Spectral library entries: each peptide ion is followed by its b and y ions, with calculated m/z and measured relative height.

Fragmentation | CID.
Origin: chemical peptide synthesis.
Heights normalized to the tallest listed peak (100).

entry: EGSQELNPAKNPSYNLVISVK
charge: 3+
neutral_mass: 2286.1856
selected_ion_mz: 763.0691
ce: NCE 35
x: [246.181,273.186,329.729,333.213,386.750,446.297,468.282,511.798,527.762,531.205,545.366,560.324,584.783,617.346,633.310,644.289,658.450,676.826,681.393,716.912,772.493,815.379,822.459,855.384,871.921,879.001,921.455,926.421,935.556,943.523,977.997,1007.552,1021.513,1022.588,1051.068,1054.516,1071.047,1079.579,1119.641,1168.559,1233.684,1265.612,1352.644]
relInt: [2.0,2.0,1.0,16.0,1.0,16.0,2.0,2.0,4.0,5.0,25.0,100.0,16.0,10.0,10.0,15.0,17.0,18.0,22.0,13.0,33.0,8.0,45.0,11.0,20.0,34.0,18.0,21.0,52.0,26.0,20.0,13.0,8.0,25.0,6.0,16.0,10.0,3.0,58.0,15.0,19.0,1.0,1.0]
label: ["y2","y5++","y6++","y3","y7++","y4","y8++","y9++","b10++","b5","y5","y10++","b11++","y11++","b12++","b6","y6","b13++","y12++","y13++","y7","b15++","y15++","b8","b16++","y16++","b17++","b9","y8","y17++","b18++","y18++","b19++","y9","y19++","b10","b20++","y20++","y10","b11","y11","b12","b13"]

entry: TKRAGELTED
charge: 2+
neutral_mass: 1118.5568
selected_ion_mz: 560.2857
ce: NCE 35
x: [230.150,257.658,263.087,364.135,378.722,386.251,429.246,445.714,457.288,477.219,493.767,509.762,514.310,643.352,734.320,756.436,857.484,890.421]
relInt: [3.0,2.0,5.0,9.0,8.0,8.0,14.0,7.0,8.0,8.0,100.0,2.0,9.0,16.0,4.0,30.0,21.0,13.0]
label: ["b2","b5++","y2","y3","b7++","b3","b8++","y8++","b4","y4","b9++","y9++","b5","b6","y7","b7","b8","y8"]

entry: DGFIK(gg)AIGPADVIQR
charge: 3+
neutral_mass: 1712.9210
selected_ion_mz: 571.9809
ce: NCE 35
x: [175.119,303.178,315.682,320.124,373.695,399.727,416.262,428.238,430.237,433.208,458.748,484.780,507.274,515.330,520.298,542.793,600.306,630.357,641.367,649.841,675.346,697.909,701.394,706.383,746.383,770.412,771.444,798.447,799.954,855.468,859.467,916.489]
relInt: [2.0,5.0,1.0,26.0,2.0,100.0,28.0,78.0,7.0,18.0,15.0,20.0,8.0,21.0,22.0,13.0,12.0,18.0,73.0,15.0,14.0,77.0,8.0,5.0,12.0,6.0,7.0,21.0,9.0,18.0,28.0,35.0]
label: ["y1","y2","y5++","b3","b6++","y7++","y3","y8++","b7++","b4","b8++","y9++","b9++","y4","y10++","b10++","b11++","y5","y11++","b12++","b5","y12++","y6","b13++","b6","b14++","y13++","y7","y14++","y8","b7","b8"]

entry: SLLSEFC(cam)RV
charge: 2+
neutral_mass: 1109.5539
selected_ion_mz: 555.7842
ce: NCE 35
x: [201.123,274.187,314.207,355.668,399.184,401.239,434.218,455.726,497.245,512.268,530.282,581.286,677.350,710.329,797.361,837.381,910.445,993.482]
relInt: [31.0,14.0,25.0,1.0,6.0,10.0,23.0,88.0,53.0,21.0,16.0,54.0,7.0,31.0,100.0,7.0,46.0,4.0]
label: ["b2","y2","b3","y5++","y6++","b4","y3","y7++","b8++","y8++","b5","y4","b6","y5","y6","b7","y7","b8"]

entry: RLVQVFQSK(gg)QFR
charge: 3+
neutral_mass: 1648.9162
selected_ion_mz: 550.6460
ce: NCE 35
x: [175.119,249.163,270.192,298.698,322.187,346.696,369.261,372.232,390.212,436.261,450.246,454.241,479.777,497.319,527.775,577.309,596.388,600.846,641.339,664.875,690.873,692.384,738.410,743.456,747.415,779.416,871.515,907.474,958.547,1054.543]
relInt: [6.0,3.0,2.0,4.0,21.0,6.0,9.0,10.0,20.0,7.0,65.0,6.0,8.0,33.0,27.0,5.0,100.0,5.0,2.0,8.0,2.0,19.0,11.0,37.0,1.0,53.0,19.0,30.0,3.0,6.0]
label: ["y1","b4++","b2","b5++","y2","y4++","b3","b6++","y5++","b7++","y3","y6++","b8++","b4","y7++","y8++","b5","b9++","y9++","b10++","y10++","y4","b11++","b6","y11++","y5","b7","y6","b8","y7"]

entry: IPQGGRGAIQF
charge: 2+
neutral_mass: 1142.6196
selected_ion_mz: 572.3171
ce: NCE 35
x: [211.144,294.145,339.203,407.229,425.748,467.249,489.778,515.775,609.347,737.405,748.410,805.432,850.489,933.490,978.548,1030.543]
relInt: [2.0,4.0,2.0,1.0,2.0,7.0,36.0,100.0,1.0,6.0,2.0,11.0,15.0,10.0,1.0,2.0]
label: ["b2","y2","b3","y3","b9++","y9++","b10++","y10++","b6","b8","y7","y8","b9","y9","b10","y10"]